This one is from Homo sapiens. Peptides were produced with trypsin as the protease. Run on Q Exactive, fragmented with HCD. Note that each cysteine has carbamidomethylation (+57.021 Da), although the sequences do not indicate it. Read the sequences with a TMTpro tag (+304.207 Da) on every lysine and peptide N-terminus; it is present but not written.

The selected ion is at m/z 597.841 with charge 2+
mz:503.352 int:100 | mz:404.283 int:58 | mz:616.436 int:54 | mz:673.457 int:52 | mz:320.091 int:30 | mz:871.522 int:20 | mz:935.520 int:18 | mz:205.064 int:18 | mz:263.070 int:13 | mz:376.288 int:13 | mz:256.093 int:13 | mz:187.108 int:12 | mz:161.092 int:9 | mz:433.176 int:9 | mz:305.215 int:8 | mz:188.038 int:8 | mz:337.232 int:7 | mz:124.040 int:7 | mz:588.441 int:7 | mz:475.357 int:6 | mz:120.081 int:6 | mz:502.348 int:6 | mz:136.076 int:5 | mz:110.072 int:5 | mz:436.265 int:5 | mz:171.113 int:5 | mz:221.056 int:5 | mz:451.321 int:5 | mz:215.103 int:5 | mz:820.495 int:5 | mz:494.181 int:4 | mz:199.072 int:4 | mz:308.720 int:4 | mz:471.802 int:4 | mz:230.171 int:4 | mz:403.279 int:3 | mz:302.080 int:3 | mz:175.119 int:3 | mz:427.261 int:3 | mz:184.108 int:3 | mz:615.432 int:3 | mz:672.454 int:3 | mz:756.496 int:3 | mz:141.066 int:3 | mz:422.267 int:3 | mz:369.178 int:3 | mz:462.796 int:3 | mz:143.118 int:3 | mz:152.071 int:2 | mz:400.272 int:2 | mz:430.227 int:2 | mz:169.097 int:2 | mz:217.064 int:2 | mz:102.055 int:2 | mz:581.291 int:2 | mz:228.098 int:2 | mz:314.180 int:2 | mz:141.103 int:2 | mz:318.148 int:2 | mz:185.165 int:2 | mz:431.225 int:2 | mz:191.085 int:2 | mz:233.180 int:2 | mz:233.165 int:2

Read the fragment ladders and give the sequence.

A neutral mass of 1193.667 Da follows from the precursor at m/z 597.841 with charge 2+.

b ions: N-terminus first, starting mass one proton (1.007):
b1 404.283: +403.276 = V with the terminal +304.21
b2 503.352: +99.069 = V
b3 616.436: +113.084 = L/I
b4 673.457: +57.021 = G
b5 820.495: +147.038 = M(+15.99)
b6 935.520: +115.025 = D
What remains between the final b ion and the whole peptide (MH+, less water)? 241.14 = a mass that would fit L/I + Q

Combined: VVLGM[Oxidation]D<241.14>. These steps give only the mass of each gap. Mass does not tell L from I, so L stands for either.

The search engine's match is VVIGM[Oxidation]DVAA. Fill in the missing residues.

241.14 Da is VAA, whose residues add up to 241.143.
Its calculated mass is 1193.665 Da, and the precursor gives 1193.667.

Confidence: very high, 99%
Identified fragments:
143.12 int. IG-CO
161.09 y2+
171.11 int. IG
187.11 int. DV-CO
205.06 int. GM[Oxidation]
215.10 int. DV
263.07 int. M[Oxidation]D
305.22 intact tag
318.15 int. IGM[Oxidation]
320.09 int. GM[Oxidation]D
376.29 a1+
404.28 b1+
433.18 int. IGM[Oxidation]D
475.36 a2+
503.35 b2+
588.44 a3+
616.44 b3+
673.46 b4+
756.50 b5-CH4SO+
820.50 b5+
871.52 b6-CH4SO+
935.52 b6+